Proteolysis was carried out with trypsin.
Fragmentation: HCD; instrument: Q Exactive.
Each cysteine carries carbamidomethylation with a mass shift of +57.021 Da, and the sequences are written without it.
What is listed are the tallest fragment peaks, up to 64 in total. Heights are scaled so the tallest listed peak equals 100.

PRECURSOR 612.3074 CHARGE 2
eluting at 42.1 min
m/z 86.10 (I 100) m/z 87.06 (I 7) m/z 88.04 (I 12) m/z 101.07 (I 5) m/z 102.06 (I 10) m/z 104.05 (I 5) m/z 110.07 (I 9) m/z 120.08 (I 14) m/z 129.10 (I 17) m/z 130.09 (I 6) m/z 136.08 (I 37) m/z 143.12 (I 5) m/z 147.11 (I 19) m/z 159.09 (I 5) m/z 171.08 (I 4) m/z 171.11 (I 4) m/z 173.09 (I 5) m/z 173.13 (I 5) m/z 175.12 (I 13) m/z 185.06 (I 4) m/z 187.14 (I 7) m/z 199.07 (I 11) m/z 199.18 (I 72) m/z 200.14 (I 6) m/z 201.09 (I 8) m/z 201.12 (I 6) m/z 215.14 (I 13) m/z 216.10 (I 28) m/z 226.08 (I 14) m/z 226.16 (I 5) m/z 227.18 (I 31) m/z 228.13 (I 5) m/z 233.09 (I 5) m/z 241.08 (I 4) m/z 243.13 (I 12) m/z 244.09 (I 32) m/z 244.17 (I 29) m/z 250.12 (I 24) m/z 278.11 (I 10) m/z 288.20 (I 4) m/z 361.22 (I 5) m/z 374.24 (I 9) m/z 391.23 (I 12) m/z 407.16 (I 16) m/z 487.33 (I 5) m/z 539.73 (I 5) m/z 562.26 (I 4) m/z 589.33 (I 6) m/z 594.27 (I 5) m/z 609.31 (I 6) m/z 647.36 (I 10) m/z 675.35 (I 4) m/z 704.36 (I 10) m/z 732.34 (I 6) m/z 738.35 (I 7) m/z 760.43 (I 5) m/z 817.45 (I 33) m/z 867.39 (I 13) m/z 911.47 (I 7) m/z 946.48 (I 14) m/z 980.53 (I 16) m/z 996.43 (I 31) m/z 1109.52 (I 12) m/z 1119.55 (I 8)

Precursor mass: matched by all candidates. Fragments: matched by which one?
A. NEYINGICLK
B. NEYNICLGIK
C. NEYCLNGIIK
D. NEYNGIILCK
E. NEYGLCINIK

E, peptide NEYGLCINIK. Tally of matched b and y ions: 5 for A, 5 for B, 5 for C, 5 for D and 9 for E.

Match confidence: very high
Fragment ions: immonium L/I 86.10 | a1 87.06 | immonium E 102.06 | y1-18 129.10 | y1-17 130.09 | immonium Y 136.08 | y1 147.11 | a2 216.10 | b2-18 226.08 | b2 244.09 | y3 374.24 | b3 407.16 | y4 487.33 | y5 647.36 | y6 760.43 | y7 817.45 | y8 980.53